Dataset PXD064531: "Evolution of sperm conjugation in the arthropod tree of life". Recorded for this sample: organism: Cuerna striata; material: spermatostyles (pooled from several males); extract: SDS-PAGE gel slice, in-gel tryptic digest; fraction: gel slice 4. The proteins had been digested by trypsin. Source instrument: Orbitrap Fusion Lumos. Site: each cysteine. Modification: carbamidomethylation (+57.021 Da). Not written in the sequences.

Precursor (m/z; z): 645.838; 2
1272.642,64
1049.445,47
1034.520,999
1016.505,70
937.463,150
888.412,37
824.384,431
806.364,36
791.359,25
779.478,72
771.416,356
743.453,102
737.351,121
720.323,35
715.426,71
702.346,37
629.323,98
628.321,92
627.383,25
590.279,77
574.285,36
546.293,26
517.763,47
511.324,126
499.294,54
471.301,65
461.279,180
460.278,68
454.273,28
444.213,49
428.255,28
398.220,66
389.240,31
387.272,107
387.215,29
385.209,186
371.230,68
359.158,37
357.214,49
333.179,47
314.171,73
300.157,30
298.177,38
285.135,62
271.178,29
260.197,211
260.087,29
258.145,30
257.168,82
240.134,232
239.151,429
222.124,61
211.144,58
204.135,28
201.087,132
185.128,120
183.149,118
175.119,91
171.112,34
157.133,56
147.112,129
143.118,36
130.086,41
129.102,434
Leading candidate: QKPISFEQGEK (prob. 0.99)
Modifications: none
Molecular formula: C57H91N15O19
Calculated mass: 1289.6616 Da
Bonds covered: 7 of 10
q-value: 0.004
Order taken from the database: Q1-K2, E7-Q8, G9-E10
Annotation:
129.102	y1-H2O
130.086	y1-NH3
147.112	y1
183.149	internal PI-CO
211.144	internal PI
239.151	b2-H2O
240.134	b2-NH3
258.145	y2-H2O
298.177	internal PIS
333.179	y3
444.213	y4-NH3
517.763	y9^2+
574.285	internal PISFE
590.279	y5
702.346	internal PISFEQ
720.323	y6-NH3
737.351	y6
806.364	y7-H2O
824.384	y7
937.463	y8
1016.505	y9-H2O
1034.520	y9